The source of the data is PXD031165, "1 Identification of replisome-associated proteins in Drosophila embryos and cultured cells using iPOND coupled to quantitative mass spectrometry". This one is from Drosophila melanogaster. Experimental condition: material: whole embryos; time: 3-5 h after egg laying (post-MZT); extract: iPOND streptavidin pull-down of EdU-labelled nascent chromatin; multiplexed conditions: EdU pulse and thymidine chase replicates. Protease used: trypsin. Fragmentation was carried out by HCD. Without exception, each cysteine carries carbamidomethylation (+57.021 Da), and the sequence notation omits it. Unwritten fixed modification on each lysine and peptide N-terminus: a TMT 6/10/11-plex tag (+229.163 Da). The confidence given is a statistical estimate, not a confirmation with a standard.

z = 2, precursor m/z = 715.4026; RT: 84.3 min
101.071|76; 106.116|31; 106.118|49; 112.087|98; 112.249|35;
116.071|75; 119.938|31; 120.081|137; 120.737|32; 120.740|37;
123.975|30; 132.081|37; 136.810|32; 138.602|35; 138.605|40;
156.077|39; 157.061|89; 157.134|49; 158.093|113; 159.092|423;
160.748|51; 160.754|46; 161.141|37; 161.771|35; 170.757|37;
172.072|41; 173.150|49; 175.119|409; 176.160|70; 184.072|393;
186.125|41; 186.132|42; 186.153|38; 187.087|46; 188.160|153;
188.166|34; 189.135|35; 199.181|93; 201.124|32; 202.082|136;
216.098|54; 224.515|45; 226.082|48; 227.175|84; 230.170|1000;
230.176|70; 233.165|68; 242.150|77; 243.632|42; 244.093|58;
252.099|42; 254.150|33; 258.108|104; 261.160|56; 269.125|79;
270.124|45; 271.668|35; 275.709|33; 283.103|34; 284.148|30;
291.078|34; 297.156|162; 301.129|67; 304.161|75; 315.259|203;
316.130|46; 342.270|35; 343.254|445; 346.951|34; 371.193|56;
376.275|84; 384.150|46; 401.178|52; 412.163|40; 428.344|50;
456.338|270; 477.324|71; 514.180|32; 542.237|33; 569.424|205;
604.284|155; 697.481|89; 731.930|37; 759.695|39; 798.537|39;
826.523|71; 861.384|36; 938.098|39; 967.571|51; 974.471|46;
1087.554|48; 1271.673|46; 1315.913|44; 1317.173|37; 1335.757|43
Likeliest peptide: LLLQEWNER, 0.99
Modified residues: only the fixed ones; Formula: C62[13C]4H105N16[15N]O18; Precursor mass error: -1.5 ppm; Bond coverage: 7 of 8; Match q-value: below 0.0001; From protein: Enhanced level of genomic instability 1 (elg1, Q86BP6); Protein's organism: Drosophila melanogaster; Precursor neutral mass: 1428.791 Da
Matched peaks: 101.07 -> imm. Q | 112.09 -> imm. R-17 | 158.09 -> y1-17 | 159.09 -> imm. W | 175.12 -> y1 | 230.17 -> tag ion | 304.16 -> y2 | 315.26 -> a1 | 343.25 -> b1 | 371.19 -> internal-LQE | 401.18 -> y3-17 | 428.34 -> a2 | 456.34 -> b2 | 569.42 -> b3 | 604.28 -> y4 | 697.48 -> b4 | 826.52 -> b5 | 861.38 -> y6 | 974.47 -> y7 | 1087.55 -> y8